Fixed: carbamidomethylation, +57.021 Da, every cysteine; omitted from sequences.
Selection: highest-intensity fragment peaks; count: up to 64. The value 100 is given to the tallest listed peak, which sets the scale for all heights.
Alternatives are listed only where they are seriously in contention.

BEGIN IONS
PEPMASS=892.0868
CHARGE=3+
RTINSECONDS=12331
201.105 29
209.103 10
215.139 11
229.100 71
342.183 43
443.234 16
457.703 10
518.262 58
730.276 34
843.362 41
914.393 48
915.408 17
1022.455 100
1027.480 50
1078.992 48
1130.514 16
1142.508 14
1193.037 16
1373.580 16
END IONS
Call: HADAGYDIAIDCAKEQGLDLPMITG
Conf.: fairly confident, 90%
Mods: only the fixed ones
Calculated monoisotopic mass: 2673.2415 Da
Precursor error: -1.1 ppm
Intensity explained: 95%
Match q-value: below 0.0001
Source protein: Urocanate hydratase (hutU, Q88CZ6)
Residues: 533-557
Observed mass: 2673.239 Da
Peak assignments: 1022.455 = b(19)^2 | 229.100 = internal PM | 518.262 = y(5) | 1027.480 = b(10) | 914.393 = b(9) | 1078.992 = b(20)^2 | 342.183 = internal LPM | 843.362 = b(8) | 730.276 = b(7) | 201.105 = internal PM-28 | 1193.037 = b(22)^2 | 443.234 = internal PMIT | 1373.580 = b(13) | 1142.508 = b(11) | 215.139 = internal IT | 209.103 = b(2) | 457.703 = b(9)^2

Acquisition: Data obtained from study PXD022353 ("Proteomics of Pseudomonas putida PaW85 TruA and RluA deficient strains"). Sample organism: Pseudomonas putida KT2440. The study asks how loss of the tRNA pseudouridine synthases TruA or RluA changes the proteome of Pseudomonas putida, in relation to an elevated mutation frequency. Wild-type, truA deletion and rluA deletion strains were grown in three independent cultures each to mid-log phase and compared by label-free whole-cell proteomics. Recorded for this sample: strain: PaW85 (KT2440 isogenic); material: whole cells; genotype: truA deletion; medium: M9 glucose + casamino acids; time: mid-log phase. Digestion protease: trypsin. Run on LTQ Orbitrap XL.